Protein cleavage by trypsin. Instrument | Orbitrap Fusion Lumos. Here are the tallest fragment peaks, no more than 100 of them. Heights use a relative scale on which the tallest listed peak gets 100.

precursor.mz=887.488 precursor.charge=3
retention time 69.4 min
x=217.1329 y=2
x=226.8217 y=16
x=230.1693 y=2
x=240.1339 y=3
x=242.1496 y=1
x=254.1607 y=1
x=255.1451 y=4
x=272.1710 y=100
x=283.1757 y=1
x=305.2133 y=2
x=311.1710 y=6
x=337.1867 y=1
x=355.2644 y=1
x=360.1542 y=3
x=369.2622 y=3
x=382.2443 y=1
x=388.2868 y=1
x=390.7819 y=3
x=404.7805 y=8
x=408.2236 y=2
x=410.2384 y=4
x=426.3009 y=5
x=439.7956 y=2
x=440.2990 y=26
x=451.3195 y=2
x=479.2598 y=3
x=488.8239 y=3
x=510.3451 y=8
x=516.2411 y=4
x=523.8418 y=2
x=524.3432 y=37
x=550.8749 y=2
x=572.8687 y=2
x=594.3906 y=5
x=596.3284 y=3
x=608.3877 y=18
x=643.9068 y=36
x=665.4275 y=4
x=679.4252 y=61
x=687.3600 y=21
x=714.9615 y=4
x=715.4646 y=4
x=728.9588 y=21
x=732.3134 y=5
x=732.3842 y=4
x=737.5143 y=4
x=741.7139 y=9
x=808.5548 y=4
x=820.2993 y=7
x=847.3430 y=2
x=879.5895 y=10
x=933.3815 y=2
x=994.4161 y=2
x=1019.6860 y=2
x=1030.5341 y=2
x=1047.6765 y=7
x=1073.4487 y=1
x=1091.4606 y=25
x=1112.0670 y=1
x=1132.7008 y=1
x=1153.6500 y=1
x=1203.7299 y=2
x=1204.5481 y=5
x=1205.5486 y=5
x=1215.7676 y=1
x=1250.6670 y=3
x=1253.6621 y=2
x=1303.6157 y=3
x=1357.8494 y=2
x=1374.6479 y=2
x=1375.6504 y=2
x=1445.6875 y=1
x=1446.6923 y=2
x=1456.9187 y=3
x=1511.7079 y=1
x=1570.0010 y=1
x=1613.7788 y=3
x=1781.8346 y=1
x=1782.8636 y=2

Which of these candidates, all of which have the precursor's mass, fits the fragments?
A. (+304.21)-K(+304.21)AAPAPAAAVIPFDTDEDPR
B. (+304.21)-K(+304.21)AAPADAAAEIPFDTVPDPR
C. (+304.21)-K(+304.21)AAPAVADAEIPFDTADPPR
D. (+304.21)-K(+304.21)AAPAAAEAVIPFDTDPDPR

Choice A ((+304.21)-K(+304.21)AAPAPAAAVIPFDTDEDPR). Looking at matched b and y ions, we get 29 for A, 11 for B, 11 for C and 11 for D.

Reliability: very strong
Identified fragments:
240.1339: int(AAP)
242.1496: int(AAV)
254.1607: y2-H2O
255.1451: y2-NH3
272.1710: y2
305.2133: cleaved tag
311.1710: int(AAPA)
337.1867: int(APAP)
360.1542: int(PFD)
369.2622: b1^2+
404.7805: b2^2+
408.2236: int(PAPAA)
410.2384: int(PAAAV)
440.2990: b3^2+
479.2598: int(PAPAAA)
488.8239: b4^2+
516.2411: y4
524.3432: b5^2+
572.8687: b6^2+
608.3877: b7^2+
643.9068: b8^2+
679.4252: b9^2+
728.9588: b10^2+
732.3134: y6
737.5143: b1
808.5548: b2
847.3430: y7
879.5895: b3
994.4161: y8
1019.6860: a5
1047.6765: b5
1073.4487: y9-H2O
1091.4606: y9
1204.5481: y10
1205.5486: y10 13C
1215.7676: b7
1303.6157: y11
1357.8494: b9
1374.6479: y12
1375.6504: y12 13C
1445.6875: y13
1446.6923: y13 13C
1456.9187: b10
1570.0010: b11
1613.7788: y15